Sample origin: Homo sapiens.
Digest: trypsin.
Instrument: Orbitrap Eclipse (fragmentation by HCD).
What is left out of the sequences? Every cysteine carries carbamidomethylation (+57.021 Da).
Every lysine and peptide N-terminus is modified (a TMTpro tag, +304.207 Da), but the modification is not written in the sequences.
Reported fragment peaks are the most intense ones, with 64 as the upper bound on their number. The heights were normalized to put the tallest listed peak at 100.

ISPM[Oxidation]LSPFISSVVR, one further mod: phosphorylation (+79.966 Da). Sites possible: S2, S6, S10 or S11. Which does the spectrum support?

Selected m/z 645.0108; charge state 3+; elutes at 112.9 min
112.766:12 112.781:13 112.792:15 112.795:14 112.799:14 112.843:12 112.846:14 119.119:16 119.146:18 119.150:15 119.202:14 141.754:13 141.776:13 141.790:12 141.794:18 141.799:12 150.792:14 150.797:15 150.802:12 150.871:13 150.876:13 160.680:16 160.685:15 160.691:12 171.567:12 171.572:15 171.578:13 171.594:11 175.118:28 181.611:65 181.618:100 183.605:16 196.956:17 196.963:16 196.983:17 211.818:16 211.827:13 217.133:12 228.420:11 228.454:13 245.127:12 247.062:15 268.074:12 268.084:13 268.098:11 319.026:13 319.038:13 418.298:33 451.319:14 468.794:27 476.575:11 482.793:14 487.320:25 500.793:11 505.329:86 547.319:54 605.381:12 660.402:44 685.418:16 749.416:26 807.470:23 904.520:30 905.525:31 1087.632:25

The site turns out to be S6: ISPM[Oxidation]LS[Phospho]PFISSVVR. b2 at 505.329 and b4 at 749.416 will fit S6 but will not fit S2. When tested against y5 at 547.319, y6 at 660.402 and y8 at 904.520, the placement at S6 holds and the placement at S10 does not. The observation of y5 at 547.319, y6 at 660.402 and y8 at 904.520 is consistent with S6 and inconsistent with S11.

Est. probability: 99%
Peak assignments:
175.118 → y1
418.298 → b1
487.320 → b2-H2O
505.329 → b2
547.319 → y5
660.402 → y6
685.418 → b4-CH4SO
749.416 → b4
807.470 → y7
904.520 → y8
905.525 → y8 isotope